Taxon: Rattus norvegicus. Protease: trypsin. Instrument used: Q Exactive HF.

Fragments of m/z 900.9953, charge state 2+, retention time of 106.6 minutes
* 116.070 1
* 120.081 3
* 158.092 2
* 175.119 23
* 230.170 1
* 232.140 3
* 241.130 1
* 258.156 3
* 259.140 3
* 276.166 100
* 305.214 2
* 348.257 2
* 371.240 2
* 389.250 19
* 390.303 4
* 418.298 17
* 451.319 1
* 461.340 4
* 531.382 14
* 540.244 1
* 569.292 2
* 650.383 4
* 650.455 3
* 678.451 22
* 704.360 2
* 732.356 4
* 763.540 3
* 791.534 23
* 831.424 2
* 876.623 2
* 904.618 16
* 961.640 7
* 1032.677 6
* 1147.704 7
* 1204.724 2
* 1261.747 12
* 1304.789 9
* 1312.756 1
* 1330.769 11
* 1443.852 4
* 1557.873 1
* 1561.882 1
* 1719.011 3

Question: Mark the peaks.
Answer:
175.119 → y1
276.166 → y2
389.250 → y3
540.244 → y4
418.298 → b1
531.382 → b2
678.451 → b3
791.534 → b4
904.618 → b5
961.640 → b6
1032.677 → b7
1147.704 → b8
1204.724 → b9
1261.747 → b10
158.092 → y1-17
258.156 → y2-18
259.140 → y2-17
371.240 → y3-18
390.303 → a1
650.455 → a3
763.540 → a4
876.623 → a5
120.081 → imm. F
305.214 → whole tag

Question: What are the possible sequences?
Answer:
  [TMTpro]-LLFLLGADGGC[Trioxidation]ITR	90%